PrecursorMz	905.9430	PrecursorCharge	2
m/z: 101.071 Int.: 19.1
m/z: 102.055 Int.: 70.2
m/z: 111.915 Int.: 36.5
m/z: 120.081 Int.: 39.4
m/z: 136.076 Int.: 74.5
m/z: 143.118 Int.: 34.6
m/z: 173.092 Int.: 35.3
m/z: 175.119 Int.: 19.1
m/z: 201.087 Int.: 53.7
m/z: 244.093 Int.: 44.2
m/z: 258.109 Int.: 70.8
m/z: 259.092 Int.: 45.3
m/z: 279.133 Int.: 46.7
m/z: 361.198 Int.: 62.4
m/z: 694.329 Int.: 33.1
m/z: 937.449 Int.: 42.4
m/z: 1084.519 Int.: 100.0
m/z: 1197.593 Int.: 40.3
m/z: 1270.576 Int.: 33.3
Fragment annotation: 1084.519: y9, 258.109: b3, 102.055: immonium E, 361.198: y2, 201.087: b2, 244.093: internal DQ, 937.449: y8, 1197.593: y10, 120.081: immonium F, 173.092: a2, 694.329: y5, 175.119: y1, 101.071: immonium Q
Assignment: AEGLDQIFTAAGFEWR
ID confidence: 99%
Mods: none
Molecular formula: C83H119N21O25
Calculated mass: 1809.8686 Da
Explained intensity: 70%
Bonds covered: 8 of 15
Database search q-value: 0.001
Precursor neutral mass: 1809.871 Da
Order taken from the database: A1-E2, L4-Q6, T9-A11, G12-E14

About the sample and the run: Organism: Synechococcus elongatus PCC 7942 = FACHB-805. Sample conditions: strain: PCC 7942; material: isolated thylakoid membranes; genotype: wild type; medium: BG11; treatment: growth light (40 µmol photons m-2 s-1); time: 14 days. Enzyme: trypsin. Instrument for these spectra: Q Exactive.